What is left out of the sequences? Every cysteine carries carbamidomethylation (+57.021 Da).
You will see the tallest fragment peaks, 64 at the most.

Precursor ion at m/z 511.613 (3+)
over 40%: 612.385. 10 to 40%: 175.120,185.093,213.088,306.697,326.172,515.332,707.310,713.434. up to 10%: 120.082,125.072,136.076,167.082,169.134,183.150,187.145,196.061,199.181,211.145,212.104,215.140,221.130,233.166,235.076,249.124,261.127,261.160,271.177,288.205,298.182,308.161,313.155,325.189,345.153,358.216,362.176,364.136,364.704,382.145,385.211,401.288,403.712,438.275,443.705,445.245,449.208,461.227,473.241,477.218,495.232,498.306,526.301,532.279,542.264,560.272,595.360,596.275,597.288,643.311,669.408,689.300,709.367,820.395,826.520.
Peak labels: 175.12 y1 +R | 288.21 y2 +L | 401.29 y3 +I | 515.33 y4 +N | 612.39 y5 +P | 306.70 y5++ | 713.43 y6 +T | 826.52 y7 +I | 213.09 b2 +DP | 326.17 b3 +L | 473.24 b4 +F | 560.27 b5 +S | 707.31 b6 +M(ox) | 820.40 b7 +I | 271.18 y2-NH3 | 498.31 y4-NH3 | 595.36 y5-NH3 | 308.16 b3-H2O | 542.26 b5-H2O | 643.31 b6-CH4SO | 689.30 b6-H2O | 185.09 a2 | 445.25 a4 | 532.28 a5 | 183.15 int(PL-CO) | 187.15 int(IT-CO) | 211.15 int(PL) | 212.10 int(PN) | 215.14 int(IT) | 233.17 int(LF-CO) | 235.08 int(SM(ox)) | 261.13 int(M(ox)I) | 261.16 int(LF) | 313.16 int(TPN) | 325.19 int(PNI) | 358.22 int(PLF) | 362.18 int(M(ox)IT) | 364.14 int(FSM(ox)-H2O) | 382.15 int(FSM(ox)) | 438.28 int(PNIL) | 449.21 int(SM(ox)IT) | 495.23 int(LFSM(ox)) | 120.08 immonium F
Interpretation: DPLFSM(ox)ITPNILR (99%)
Modified residues: oxidation on M6; Molecular formula: C69H113N17O20S; Cleavages seen: 11 of 12; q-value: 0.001; Source protein: Complement C3 (C3, A0A9L0RG95); Organism: Equus caballus; Residues whose order the peaks leave open: D1-P2

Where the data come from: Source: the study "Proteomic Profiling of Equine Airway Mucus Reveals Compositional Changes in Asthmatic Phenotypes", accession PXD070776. Material from Equus caballus was analysed. For digestion, trypsin was used. The mass spectrometer used was Q Exactive HF, with HCD as the fragmentation method.